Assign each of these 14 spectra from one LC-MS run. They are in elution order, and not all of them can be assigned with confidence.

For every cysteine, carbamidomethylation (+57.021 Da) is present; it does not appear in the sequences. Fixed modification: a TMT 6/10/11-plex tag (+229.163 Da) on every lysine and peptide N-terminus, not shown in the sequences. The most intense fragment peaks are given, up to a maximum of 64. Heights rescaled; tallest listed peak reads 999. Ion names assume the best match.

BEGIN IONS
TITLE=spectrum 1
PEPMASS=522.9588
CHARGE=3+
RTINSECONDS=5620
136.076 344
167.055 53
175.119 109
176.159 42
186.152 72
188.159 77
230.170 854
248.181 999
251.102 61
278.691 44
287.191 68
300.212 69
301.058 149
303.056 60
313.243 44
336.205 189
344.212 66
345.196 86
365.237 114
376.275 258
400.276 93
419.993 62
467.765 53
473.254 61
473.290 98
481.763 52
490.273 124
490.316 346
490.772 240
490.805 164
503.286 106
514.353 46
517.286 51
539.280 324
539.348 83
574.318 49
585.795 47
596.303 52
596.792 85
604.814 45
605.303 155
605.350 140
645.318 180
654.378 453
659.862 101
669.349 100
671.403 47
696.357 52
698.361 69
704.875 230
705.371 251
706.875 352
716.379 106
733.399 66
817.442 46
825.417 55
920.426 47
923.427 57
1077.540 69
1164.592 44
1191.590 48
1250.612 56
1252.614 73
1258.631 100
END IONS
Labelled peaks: 376.28: y1 +K, 490.32: y2 +N, 605.35: y3 +D, 733.40: y4 +Q, 287.19: b1 +G, 400.28: b2 +L, 278.69: b3 2+ +R, 671.40: b4 +D, 336.21: b4 2+, 481.76: b6 2+ +YQ, 1077.54: b7 +D, 539.28: b7 2+, 1191.59: b8 +N, 596.30: b8 2+, 473.29: y2-NH3, 716.38: y4-NH3, 539.35: b3-NH3, 654.38: b4-NH3, 817.44: b5-NH3, 473.25: b6-NH3 2+, 517.29: parent-NH3 3+, 136.08: imm. Y, 230.17: intact tag
Top candidate: GLRDYQDNK, probability 99%
Molecular formula: C62[13C]8H113N17[15N]2O21
Monoisotopic mass: 1565.8567 Da
Bonds covered: 8 of 8

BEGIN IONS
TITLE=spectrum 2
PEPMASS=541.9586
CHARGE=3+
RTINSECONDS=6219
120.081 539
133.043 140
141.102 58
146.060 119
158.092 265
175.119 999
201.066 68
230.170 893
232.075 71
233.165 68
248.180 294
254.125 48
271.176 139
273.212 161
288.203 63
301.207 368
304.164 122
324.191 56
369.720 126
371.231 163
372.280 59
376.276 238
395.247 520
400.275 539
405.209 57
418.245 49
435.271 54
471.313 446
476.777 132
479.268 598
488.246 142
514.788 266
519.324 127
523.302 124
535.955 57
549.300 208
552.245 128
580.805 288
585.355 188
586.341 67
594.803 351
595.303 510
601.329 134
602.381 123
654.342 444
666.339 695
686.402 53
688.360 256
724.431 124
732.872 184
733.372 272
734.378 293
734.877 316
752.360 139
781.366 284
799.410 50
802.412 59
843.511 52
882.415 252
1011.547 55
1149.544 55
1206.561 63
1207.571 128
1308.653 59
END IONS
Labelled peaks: 175.12: y1 +R, 288.20: y2 +I, 435.27: y3 +F, 595.30: y4 +C, 666.34: y5 +A, 781.37: y6 +D, 882.42: y7 +T, 301.21: b1 +A, 400.28: b2 +V, 471.31: b3 +A, 585.36: b4 +N, 371.23: b5 2+ +R, 479.27: b7 2+ +TD, 514.79: b8 2+ +A, 594.80: b9 2+ +C, 158.09: y1-NH3, 271.18: y2-NH3, 418.25: y3-NH3, 1206.56: y10-NH3, 724.43: b5-NH3, 1011.55: b8-NH3, 273.21: a1, 372.28: a2, 535.96: parent-NH3 3+, 232.08: int. AC, 120.08: imm. F, 133.04: imm. C(cam), 230.17: intact tag, 1207.57: y10-NH3 M+1
Top candidate: AVANRTDACFIR isolated at M+1, probability 99%
Molecular formula: C66[13C]4H116N21[15N]O20S
Monoisotopic mass: 1621.8561 Da
Bonds covered: 11 of 11

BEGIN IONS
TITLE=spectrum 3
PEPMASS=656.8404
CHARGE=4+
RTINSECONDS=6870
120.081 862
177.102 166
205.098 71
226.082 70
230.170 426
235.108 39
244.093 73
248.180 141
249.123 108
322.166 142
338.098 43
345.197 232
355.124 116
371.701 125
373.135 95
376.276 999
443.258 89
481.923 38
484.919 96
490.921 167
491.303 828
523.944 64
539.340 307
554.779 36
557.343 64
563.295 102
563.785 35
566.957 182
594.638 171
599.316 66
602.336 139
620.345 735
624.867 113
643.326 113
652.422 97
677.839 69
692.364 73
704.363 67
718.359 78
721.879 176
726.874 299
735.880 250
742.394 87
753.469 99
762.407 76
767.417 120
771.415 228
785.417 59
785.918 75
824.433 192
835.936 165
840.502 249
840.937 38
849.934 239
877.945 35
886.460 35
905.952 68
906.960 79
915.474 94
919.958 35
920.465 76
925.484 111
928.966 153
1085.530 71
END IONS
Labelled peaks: 376.28: y1 +K, 491.30: y2 +D, 620.35: y3 +E, 767.42: y4 +F, 824.43: y5 +G, 925.48: y6 +T, 345.20: b1 +D, 443.26: b5 2+, 692.36: b10 2+, 735.88: b11 2+ +S, 490.92: b11 3+, 785.42: b12 2+ +V, 523.94: b12 3+, 849.93: b13 2+ +E, 566.96: b13 3+, 928.97: b15 2+ +TG, 602.34: y3-H2O, 563.30: b7-NH3 2+, 726.87: b11-H2O 2+, 919.96: b15-H2O 2+, 177.10: int. GF-CO, 205.10: int. GF, 355.12: int. DEQ-H2O, 373.14: int. DEQ, 120.08: imm. F, 230.17: intact tag, 785.92: b12 2+ M+1, 920.47: b15-H2O 2+ M+1
Top candidate: DLRRDEQPSGSVETGFEDK isolated at M+1, probability 99%
Molecular formula: C105[13C]8H181N29[15N]2O40
Monoisotopic mass: 2622.3291 Da
Bonds covered: 11 of 18

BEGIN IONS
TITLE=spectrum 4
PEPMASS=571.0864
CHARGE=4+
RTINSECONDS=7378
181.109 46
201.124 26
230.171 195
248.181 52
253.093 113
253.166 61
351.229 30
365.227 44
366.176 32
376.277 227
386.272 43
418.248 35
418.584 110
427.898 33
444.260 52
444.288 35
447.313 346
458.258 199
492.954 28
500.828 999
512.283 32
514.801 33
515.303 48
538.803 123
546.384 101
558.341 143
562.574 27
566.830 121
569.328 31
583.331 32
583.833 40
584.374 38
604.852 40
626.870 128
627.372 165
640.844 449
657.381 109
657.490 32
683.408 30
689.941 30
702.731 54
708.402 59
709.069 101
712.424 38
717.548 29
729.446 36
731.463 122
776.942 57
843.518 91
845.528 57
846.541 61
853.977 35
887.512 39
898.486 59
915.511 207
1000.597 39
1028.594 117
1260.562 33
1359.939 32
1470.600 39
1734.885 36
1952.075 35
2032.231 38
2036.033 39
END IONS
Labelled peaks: 376.28: y1 +K, 447.31: y2 +A, 546.38: y3 +V, 731.46: y5 +GQ, 444.29: y6 2+ +R, 500.83: y7 2+ +L, 558.34: y8 2+ +D, 626.87: y9 2+ +H, 418.25: y9 3+, 683.41: y10 2+ +L, 386.27: b1 +R, 729.45: b4 +TLE, 365.23: b4 2+, 915.51: b6 +GE, 458.26: b6 2+, 1028.59: b7 +L, 514.80: b7 2+, 583.33: b8 2+ +H, 640.84: b9 2+ +D, 712.42: b4-NH3, 898.49: b6-NH3, 887.51: a6, 1000.60: a7, 253.09: int. HD, 366.18: int. LHD, 230.17: intact tag, 418.58: y9 3+ M+1, 515.30: b7 2+ M+1, 583.83: b8 2+ M+1, 627.37: y9 2+ M+1
Top candidate: RTLEGELHDLRGQVAK isolated at M+1, probability 99%
Molecular formula: C93[13C]8H172N28[15N]2O29
Monoisotopic mass: 2279.3116 Da
Bonds covered: 11 of 15

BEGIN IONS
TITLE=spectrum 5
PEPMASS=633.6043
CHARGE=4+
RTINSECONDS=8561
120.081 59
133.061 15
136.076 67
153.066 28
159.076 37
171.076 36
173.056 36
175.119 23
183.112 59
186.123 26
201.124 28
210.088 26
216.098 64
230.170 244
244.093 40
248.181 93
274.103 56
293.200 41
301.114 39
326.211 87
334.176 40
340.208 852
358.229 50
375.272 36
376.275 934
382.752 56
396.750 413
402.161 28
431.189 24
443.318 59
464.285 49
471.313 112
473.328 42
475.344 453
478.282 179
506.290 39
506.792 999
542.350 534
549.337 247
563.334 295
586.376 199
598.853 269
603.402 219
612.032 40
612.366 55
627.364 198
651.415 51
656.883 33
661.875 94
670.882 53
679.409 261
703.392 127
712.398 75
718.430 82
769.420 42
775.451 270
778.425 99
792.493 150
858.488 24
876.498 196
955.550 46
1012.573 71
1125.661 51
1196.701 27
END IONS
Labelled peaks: 376.28: y1 +K, 475.34: y2 +V, 603.40: y3 +Q, 718.43: y4 +D, 775.45: y5 +G, 876.50: y6 +T, 358.23: b2 +AG, 471.31: b3 +I, 542.35: b4 +A, 679.41: b5 +H, 340.21: b5 2+, 792.49: b6 +L, 396.75: b6 2+, 955.55: b7 +Y, 478.28: b7 2+, 1012.57: b8 +G, 506.79: b8 2+, 1125.66: b9 +I, 563.33: b9 2+, 1196.70: b10 +A, 598.85: b10 2+, 627.36: b11 2+ +G, 670.88: b12 2+ +S, 778.43: b14 2+ +TN, 586.38: y3-NH3, 858.49: y6-H2O, 661.88: b12-H2O 2+, 712.40: b13-H2O 2+, 769.42: b14-H2O 2+, 443.32: a3, 651.42: a5, 159.08: int. TG, 173.06: int. GD, 183.11: int. VT-H2O, 201.12: int. VT, 216.10: int. TN, 244.09: int. DQ, 274.10: int. TGD, 301.11: int. GDQ, 334.18: int. LYG, 402.16: int. TGDQ, 136.08: imm. Y, 230.17: intact tag
Top candidate: AGIAHLYGIAGSTNVTGDQVK isolated at M+1, probability 95%
Molecular formula: C106[13C]8H186N28[15N]2O34
Monoisotopic mass: 2529.3957 Da
Bonds covered: 18 of 20

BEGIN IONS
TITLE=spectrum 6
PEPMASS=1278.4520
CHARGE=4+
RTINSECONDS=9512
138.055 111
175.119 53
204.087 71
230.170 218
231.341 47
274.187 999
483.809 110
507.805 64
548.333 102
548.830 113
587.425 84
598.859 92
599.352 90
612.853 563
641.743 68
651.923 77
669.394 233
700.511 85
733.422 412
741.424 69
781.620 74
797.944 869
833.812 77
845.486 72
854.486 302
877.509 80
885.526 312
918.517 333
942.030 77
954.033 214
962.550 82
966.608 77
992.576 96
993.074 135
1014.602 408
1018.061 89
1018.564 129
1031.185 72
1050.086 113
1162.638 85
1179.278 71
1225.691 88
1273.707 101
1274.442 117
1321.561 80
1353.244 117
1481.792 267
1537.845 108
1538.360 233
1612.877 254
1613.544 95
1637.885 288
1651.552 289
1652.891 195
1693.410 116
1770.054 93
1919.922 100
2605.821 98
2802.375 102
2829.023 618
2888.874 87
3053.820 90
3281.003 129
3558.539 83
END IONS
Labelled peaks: 175.12: y1 +R, 274.19: y2 +V, 1014.60: y9, 507.81: y9 2+, 1770.05: y14, 885.53: y14 2+, 992.58: y16 2+ +VD, 1050.09: y17 2+ +D, 1353.24: y22 2+, 1481.79: y24 2+ +QE, 1637.89: y27 2+ +AQI, 587.43: b1 +K, 700.51: b2 +L, 966.61: b4 +HE, 483.81: b4 2+, 548.33: b5 2+ +E, 612.85: b6 2+ +E, 669.39: b7 2+ +I, 733.42: b8 2+ +Q, 797.94: b9 2+ +E, 854.49: b10 2+ +L, 918.52: b11 2+ +Q, 954.03: b12 2+ +A, 1018.06: b13 2+ +Q, 1612.88: b36 3+, 1693.41: y28-NH3 2+, 845.49: b10-H2O 2+, 1273.71: parent-H2O 4+, 230.17: intact tag, 548.83: b5 2+ M+1, 993.07: y16 2+ M+1, 1018.56: b13 2+ M+1
Top candidate: KLHEEEIQELQAQIQEQ[+0.9840]HVQIDVDVSKPDLTAALRDVR isolated at M+1, probability 30%; KLHEEEIQELQAQIQEQHVQ[+0.9840]IDVDVSKPDLTAALRDVR isolated at M+1, probability 30%; KLHEEEIQELQAQIQEQHVQIDVDVSKPDLTAALRDVR isolated at M+2, probability 10%; KLHEEEIQELQAQIQ[+0.9840]EQHVQIDVDVSKPDLTAALRDVR isolated at M+1, probability 10%
The 1 Da shift has two readings: isotope or deamidation.

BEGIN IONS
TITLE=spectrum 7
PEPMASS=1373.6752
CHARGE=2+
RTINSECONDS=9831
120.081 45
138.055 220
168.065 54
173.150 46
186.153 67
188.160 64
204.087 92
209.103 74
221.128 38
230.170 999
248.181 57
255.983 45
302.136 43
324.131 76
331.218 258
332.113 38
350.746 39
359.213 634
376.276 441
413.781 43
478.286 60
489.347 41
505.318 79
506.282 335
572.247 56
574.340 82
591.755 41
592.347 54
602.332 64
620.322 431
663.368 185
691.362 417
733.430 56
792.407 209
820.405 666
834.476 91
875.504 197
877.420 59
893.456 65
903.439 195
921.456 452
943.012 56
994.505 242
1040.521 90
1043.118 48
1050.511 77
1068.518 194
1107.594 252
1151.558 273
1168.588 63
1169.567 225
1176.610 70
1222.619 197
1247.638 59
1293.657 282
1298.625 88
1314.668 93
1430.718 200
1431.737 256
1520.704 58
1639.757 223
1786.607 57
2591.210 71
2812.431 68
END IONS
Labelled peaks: 376.28: y1 +K, 505.32: y2 +E, 733.43: y4 +LS[+27.9949], 834.48: y5 +T, 994.51: y6 +C, 1107.59: y7 +I, 1222.62: y8 +D, 1293.66: y9 +A, 1430.72: y10 +H, 359.21: b1 +E, 506.28: b2 +F, 620.32: b3 +N, 691.36: b4 +A, 820.41: b5 +E, 921.46: b6 +T, 1068.52: b7 +F, 1169.57: b8 +T, 1639.76: b12, 602.33: y3-H2O, 903.44: b6-H2O, 1050.51: b7-H2O, 1151.56: b8-H2O, 1298.63: b9-H2O, 331.22: a1, 478.29: a2, 663.37: a4, 792.41: a5, 893.46: a6, 1040.52: a7, 209.10: int. HA, 302.14: int. AET, 324.13: int. HAD, 120.08: imm. F, 230.17: intact tag
Top candidate: EFNAETFTFHADICTLS[+27.9949]EK, probability 35%; EFNAETFTFHADICT[+27.9949]LSEK, probability 25%
The fragments leave the site open.

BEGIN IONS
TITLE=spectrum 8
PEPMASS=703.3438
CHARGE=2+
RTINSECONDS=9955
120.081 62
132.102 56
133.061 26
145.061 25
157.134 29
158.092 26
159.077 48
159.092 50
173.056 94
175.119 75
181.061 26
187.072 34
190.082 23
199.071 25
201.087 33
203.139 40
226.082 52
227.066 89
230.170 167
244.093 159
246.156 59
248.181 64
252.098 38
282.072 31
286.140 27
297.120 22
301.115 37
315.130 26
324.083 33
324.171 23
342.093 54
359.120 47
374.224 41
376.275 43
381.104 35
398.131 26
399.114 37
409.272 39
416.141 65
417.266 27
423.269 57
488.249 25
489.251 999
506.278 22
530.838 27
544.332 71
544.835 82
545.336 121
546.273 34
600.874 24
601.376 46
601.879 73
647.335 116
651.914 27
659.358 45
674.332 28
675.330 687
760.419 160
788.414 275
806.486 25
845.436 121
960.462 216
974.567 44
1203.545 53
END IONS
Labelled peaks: 132.10: y1 +I, 203.14: y2 +A, 374.22: b2 +GS, 489.25: b3 +D, 675.33: b4 +W, 788.41: b5 +L, 845.44: b6 +G, 960.46: b7 +D, 1203.55: b9 +QD, 647.34: a4, 760.42: a5, 145.06: int. GD-CO, 159.08: int. DA-CO, 173.06: int. GD, 187.07: int. DA, 244.09: int. DQ, 286.14: int. LGD, 301.12: int. GDQ, 315.13: int. QDA, 359.12: int. DQD, 416.14: int. GDQD, 159.09: imm. W, 230.17: intact tag
Top candidate: GSDWLGDQDAI, probability 99%
Molecular formula: C58[13C]4H93N14[15N]O22
Monoisotopic mass: 1404.6724 Da
Bonds covered: 8 of 10

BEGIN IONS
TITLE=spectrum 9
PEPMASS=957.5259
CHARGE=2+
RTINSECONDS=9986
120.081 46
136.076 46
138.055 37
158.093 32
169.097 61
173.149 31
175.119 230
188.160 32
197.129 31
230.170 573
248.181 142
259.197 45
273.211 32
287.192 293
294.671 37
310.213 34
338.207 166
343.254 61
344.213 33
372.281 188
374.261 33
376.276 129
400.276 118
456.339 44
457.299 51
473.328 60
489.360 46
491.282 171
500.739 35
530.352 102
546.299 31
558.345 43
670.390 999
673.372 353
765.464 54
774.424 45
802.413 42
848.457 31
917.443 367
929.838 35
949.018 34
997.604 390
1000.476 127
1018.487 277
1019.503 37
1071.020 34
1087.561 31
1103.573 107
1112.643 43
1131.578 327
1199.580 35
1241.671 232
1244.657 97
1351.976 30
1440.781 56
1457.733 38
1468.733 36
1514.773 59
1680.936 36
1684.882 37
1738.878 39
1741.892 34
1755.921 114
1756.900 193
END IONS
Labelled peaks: 175.12: y1 +R, 670.39: y6, 997.60: y9 +TLI, 1241.67: y11 +ED, 1514.77: y14 +GTD, 287.19: b1 +G, 400.28: b2 +L, 457.30: b3 +G, 558.35: b4 +T, 673.37: b5 +D, 802.41: b6 +E, 917.44: b7 +D, 1018.49: b8 +T, 1131.58: b9 +L, 1244.66: b10 +I, 158.09: y1-NH3, 765.46: y7-H2O, 1000.48: b8-H2O, 259.20: a1, 372.28: a2, 530.35: a4, 774.42: a6, 1103.57: a9, 949.02: parent-NH3 2+, 338.21: int. LIE[-18.0106], 230.17: intact tag
Top candidate: GLGTDEDTLIE[-18.0106]ILASR, probability 75%; GLGTDEDTLIEILAS[-18.0106]R, probability 10%
The fragments leave the site open.

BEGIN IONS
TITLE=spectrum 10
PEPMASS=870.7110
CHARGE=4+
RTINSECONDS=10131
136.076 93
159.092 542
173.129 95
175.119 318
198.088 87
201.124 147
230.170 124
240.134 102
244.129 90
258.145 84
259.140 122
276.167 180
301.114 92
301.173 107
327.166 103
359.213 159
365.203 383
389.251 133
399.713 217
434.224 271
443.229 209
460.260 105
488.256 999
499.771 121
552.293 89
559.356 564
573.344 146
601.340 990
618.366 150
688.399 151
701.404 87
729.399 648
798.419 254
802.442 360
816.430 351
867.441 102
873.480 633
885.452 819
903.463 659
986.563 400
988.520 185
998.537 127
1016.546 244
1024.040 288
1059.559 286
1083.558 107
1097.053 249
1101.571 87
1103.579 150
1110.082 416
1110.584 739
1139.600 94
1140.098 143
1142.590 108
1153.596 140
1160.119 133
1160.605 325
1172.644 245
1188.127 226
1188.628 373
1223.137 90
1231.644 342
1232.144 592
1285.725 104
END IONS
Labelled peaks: 175.12: y1 +R, 276.17: y2 +T, 389.25: y3 +I, 559.36: y5 +GL, 688.40: y6 +E, 802.44: y7 +N, 873.48: y8 +A, 986.56: y9 +L, 1172.64: y10 +W, 1285.73: y11 +L, 988.52: y16 2+, 1024.04: y17 2+ +A, 1059.56: y18 2+ +A, 1110.08: y19 2+ +T, 1188.13: y21 2+ +GV, 1231.64: y22 2+ +S, 359.21: b1 +E, 488.26: b2 +E, 601.34: b3 +I, 729.40: b4 +Q, 816.43: b5 +S, 903.46: b6 +S, 1016.55: b7 +I, 1103.58: b8 +S, 1160.61: b9 +G, 1097.05: b18 2+, 1153.60: b19 2+ +L, 259.14: y2-NH3, 1101.57: y19-NH3 2+, 1223.14: y22-NH3 2+, 798.42: b5-H2O, 885.45: b6-H2O, 998.54: b7-H2O, 1142.59: b9-H2O, 460.26: a2, 573.34: a3, 701.40: a4, 173.13: int. SI-CO, 201.12: int. SI, 240.13: int. ISG-H2O, 244.13: int. SGV, 258.15: int. ISG, 301.11: int. NEG, 136.08: imm. Y, 159.09: imm. W, 230.17: intact tag, 1110.58: y19 2+ M+1, 1188.63: y21 2+ M+1, 1232.14: y22 2+ M+1
Top candidate: EEIQSSISGVTAAYNREQLWLANEGLITR isolated at M+2, probability 99%
Molecular formula: C149[13C]4H246N41[15N]O50
Monoisotopic mass: 3476.8103 Da
Bonds covered: 23 of 28

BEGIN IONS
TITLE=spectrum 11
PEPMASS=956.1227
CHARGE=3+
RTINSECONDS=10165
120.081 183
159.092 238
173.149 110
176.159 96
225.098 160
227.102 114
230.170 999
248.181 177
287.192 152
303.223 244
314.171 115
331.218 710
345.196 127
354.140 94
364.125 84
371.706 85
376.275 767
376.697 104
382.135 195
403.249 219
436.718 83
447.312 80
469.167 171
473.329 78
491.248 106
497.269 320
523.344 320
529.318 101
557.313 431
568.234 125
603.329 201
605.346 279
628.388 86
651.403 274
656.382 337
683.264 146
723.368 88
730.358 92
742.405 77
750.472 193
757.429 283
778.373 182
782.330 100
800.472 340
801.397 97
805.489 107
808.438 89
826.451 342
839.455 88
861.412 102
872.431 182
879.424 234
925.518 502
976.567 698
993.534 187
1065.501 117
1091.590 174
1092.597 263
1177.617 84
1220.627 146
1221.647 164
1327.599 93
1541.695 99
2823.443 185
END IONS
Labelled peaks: 376.28: y1 +K, 605.35: y4 +GGD, 742.41: y5 +H, 371.71: y5 2+, 839.46: y6 +P, 993.53: y8 +PG, 497.27: y8 2+, 1177.62: y10 +PS, 730.36: y18 3+, 491.25: b2 +CT, 778.37: b4 +WT, 879.42: b5 +T, 1065.50: b6 +W, 1327.60: b8 +FD, 1541.70: b10 +VD, 861.41: b5-H2O, 120.08: imm. F, 159.09: imm. W, 230.17: intact tag
Top candidate: CTWTTWFDVDFPSPGPHGGDK isolated at M+1, probability 90%
Molecular formula: C126[13C]8H187N29[15N]2O37S
Monoisotopic mass: 2864.3634 Da
Bonds covered: 13 of 20

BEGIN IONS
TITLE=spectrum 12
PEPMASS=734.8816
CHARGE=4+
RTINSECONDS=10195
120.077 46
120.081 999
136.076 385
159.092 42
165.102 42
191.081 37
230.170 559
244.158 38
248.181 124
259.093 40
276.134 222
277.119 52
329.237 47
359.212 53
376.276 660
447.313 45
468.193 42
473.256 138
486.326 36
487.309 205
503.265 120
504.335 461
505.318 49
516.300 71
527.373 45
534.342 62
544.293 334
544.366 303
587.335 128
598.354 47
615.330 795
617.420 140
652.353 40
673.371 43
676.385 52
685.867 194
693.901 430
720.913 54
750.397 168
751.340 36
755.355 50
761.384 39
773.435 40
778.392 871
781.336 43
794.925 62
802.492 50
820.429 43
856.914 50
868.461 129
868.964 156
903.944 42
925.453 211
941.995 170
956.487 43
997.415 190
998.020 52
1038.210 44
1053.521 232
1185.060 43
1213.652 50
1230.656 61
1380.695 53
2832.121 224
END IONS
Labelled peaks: 376.28: y1 +K, 504.34: y2 +Q, 617.42: y3 +L, 802.49: y5 +GQ, 693.90: y10 2+, 794.93: y12 2+ +SD, 868.46: y13 2+ +F, 942.00: y14 2+ +F, 359.21: b1 +E, 473.26: b2 +N, 544.29: b3 +A, 615.33: b4 +A, 778.39: b5 +Y, 925.45: b6 +F, 1053.52: b7 +Q, 486.33: y2-H2O, 487.31: y2-NH3, 244.16: y2-NH3 2+, 516.30: a3, 587.34: a4, 750.40: a5, 276.13: int. FQ, 120.08: imm. F, 136.08: imm. Y, 230.17: intact tag, 868.96: y13 2+ M+1
Top candidate: ENAAYFQFFSDVREAEGQLQK isolated at M+1, probability 99%
Molecular formula: C127[13C]8H201N31[15N]2O40
Monoisotopic mass: 2934.4918 Da
Bonds covered: 14 of 20

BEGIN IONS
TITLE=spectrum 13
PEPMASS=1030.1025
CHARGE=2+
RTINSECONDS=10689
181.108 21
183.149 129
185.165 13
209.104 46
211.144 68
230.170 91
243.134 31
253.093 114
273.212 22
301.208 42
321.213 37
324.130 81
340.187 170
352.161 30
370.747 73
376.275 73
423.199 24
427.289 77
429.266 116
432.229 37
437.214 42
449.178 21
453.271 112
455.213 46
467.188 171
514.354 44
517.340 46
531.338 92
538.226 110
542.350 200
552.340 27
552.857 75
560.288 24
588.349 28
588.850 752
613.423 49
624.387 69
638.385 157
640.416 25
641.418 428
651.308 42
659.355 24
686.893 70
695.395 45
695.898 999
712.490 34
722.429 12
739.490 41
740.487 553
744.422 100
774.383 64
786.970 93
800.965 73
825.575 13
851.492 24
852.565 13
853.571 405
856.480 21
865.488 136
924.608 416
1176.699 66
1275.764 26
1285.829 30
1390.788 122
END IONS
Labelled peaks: 301.21: b1 +A, 429.27: b2 +Q, 542.35: b3 +L, 641.42: b4 +V, 740.49: b5 +V, 853.57: b6 +I, 924.61: b7 +A, 531.34: b8 2+ +H, 1176.70: b9 +D, 588.85: b9 2+, 1275.76: b10 +V, 638.39: b10 2+, 1390.79: b11 +D, 695.90: b11 2+, 744.42: b12 2+ +P, 800.97: b13 2+ +I, 865.49: b14 2+ +E, 624.39: b4-NH3, 686.89: b11-H2O 2+, 856.48: b14-H2O 2+, 273.21: a1, 514.35: a3, 613.42: a4, 712.49: a5, 825.58: a6, 181.11: int. AH-CO, 183.15: int. PI-CO, 209.10: int. AH, 211.14: int. PI, 243.13: int. IE, 253.09: int. HD, 324.13: int. AHD, 340.19: int. PIE, 352.16: int. HDV, 423.20: int. AHDV, 437.21: int. IAHD, 453.27: int. PIEL, 455.21: int. DPIE, 467.19: int. HDVD, 552.34: int. PIELV, 230.17: intact tag
Top candidate: AQLVVIAHDVDPIELVV, probability 99%
Molecular formula: C92[13C]4H160N21[15N]O27
Monoisotopic mass: 2058.1928 Da
Bonds covered: 14 of 16

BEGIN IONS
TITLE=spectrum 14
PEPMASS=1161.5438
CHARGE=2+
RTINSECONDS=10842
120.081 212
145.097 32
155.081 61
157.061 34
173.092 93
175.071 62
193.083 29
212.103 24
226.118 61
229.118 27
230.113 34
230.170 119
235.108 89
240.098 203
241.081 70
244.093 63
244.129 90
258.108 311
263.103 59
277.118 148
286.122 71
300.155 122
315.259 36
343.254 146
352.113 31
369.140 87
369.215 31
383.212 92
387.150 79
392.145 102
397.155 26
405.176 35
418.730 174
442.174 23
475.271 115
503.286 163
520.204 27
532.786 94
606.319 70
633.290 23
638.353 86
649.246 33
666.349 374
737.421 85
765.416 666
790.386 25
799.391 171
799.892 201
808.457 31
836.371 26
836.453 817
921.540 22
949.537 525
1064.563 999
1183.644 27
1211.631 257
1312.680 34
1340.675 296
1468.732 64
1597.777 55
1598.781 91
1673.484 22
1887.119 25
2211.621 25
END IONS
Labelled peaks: 193.08: y2 +SS, 343.25: b1 +L, 503.29: b2 +C, 666.35: b3 +Y, 765.42: b4 +V, 836.45: b5 +A, 949.54: b6 +L, 1064.56: b7 +D, 1211.63: b8 +F, 1340.68: b9 +E, 1468.73: b10 +Q, 1597.78: b11 +E, 175.07: y2-H2O, 315.26: a1, 638.35: a3, 737.42: a4, 808.46: a5, 921.54: a6, 1183.64: a8, 1312.68: a9, 145.10: int. AT-CO, 155.08: int. AT-H2O, 173.09: int. AT, 212.10: int. AAS-H2O, 226.12: int. ATA-H2O, 229.12: int. LD, 230.11: int. AAS, 235.11: int. DF-CO, 240.10: int. EQ-H2O, 244.13: int. ATA, 258.11: int. EQ, 263.10: int. DF, 277.12: int. FE, 300.16: int. ALD, 369.14: int. EQE-H2O, 387.15: int. EQE, 392.15: int. DFE, 405.18: int. FEQ, 520.20: int. DFEQ, 120.08: imm. F, 230.17: intact tag, 1598.78: b11 M+1
Top candidate: LCYVALDFEQEMATAASSS, probability 99%
Molecular formula: C97[13C]4H157N22[15N]O35S2
Monoisotopic mass: 2321.0758 Da
Bonds covered: 12 of 18

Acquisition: organism=Homo sapiens. The peptides come from proteins digested with trypsin. MS2 spectra: HCD, acquired on Q Exactive.